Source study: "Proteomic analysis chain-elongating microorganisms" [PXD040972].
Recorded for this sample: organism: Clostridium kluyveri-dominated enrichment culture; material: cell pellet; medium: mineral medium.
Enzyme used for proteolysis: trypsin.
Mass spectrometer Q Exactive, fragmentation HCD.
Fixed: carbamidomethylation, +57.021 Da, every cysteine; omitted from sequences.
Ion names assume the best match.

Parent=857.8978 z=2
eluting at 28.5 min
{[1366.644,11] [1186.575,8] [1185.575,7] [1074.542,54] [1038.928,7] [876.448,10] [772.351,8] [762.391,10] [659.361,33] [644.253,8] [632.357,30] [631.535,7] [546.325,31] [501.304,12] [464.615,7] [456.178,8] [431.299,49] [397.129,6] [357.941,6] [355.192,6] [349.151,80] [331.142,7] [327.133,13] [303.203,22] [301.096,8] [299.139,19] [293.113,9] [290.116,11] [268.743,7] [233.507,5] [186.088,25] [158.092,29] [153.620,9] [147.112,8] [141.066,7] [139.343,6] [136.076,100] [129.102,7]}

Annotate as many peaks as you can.
147.11 y1 +K, 303.20 y3 +GV, 431.30 y4 +K, 546.33 y5 +N[Deamidated], 762.39 y7 +TD, 876.45 y8 +N, 1074.54 y10 +PT, 1366.64 y12 +YE, 186.09 b2 +NA, 349.15 b3 +Y, 129.10 y1-H2O, 1185.58 y11-H2O, 1186.58 y11-NH3, 331.14 b3-H2O, 158.09 a2, 293.11 int YE, 299.14 int YY-CO, 327.13 int YY, 456.18 int YYE, 644.25 int PTNTDN[Deamidated], 136.08 Imm-Y

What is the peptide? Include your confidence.
NAYYEPTNTDN[Deamidated]KGVK - 98%

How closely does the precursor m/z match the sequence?
The error is -2.1 ppm relative to the theoretical m/z of 857.8996.

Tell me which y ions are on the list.
y1, y3, y4, y5, y7, y8, y10 and y12.